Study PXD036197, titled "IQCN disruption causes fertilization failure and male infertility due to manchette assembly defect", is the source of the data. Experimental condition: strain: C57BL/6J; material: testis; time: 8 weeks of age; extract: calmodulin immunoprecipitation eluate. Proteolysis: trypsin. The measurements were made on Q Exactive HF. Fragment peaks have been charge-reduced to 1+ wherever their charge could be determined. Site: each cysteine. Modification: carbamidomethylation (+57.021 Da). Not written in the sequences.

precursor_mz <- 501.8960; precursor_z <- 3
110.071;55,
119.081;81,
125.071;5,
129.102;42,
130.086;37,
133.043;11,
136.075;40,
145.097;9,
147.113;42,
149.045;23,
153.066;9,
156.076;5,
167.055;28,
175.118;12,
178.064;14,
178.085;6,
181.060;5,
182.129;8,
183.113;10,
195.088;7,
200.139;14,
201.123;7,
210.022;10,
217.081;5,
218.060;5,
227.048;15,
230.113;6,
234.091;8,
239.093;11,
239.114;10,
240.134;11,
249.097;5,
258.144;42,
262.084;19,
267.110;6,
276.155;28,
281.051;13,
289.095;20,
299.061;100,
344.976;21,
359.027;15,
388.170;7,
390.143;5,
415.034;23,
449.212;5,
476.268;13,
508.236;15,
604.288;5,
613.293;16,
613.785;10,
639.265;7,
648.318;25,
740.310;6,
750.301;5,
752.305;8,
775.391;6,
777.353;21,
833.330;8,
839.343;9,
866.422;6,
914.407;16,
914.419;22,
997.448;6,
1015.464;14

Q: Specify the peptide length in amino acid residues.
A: The peptide has 13 residues.

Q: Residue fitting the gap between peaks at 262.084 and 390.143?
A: The observed gap, 128.059, agrees with the residue mass of glutamine (Q), 128.059.

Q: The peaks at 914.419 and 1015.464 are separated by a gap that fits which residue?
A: The match is threonine (T): gap 101.045, residue mass 101.048.

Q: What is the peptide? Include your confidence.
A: TCQVTHEGDTVEK, 0.99

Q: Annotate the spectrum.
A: 110.071 (Imm-H), 147.113 (y1), 258.144 (y2-H2O), 129.102 (y1-H2O), 130.086 (y1-NH3), 276.155 (y2), 648.318 (y6), 914.419 (y8), 777.353 (y7), 262.084 (b2), 508.236 (y9++), 1015.464 (y9), 476.268 (y4), 133.043 (Imm-C(cam)), 234.091 (a2), 997.448 (y9-H2O), 390.143 (b3)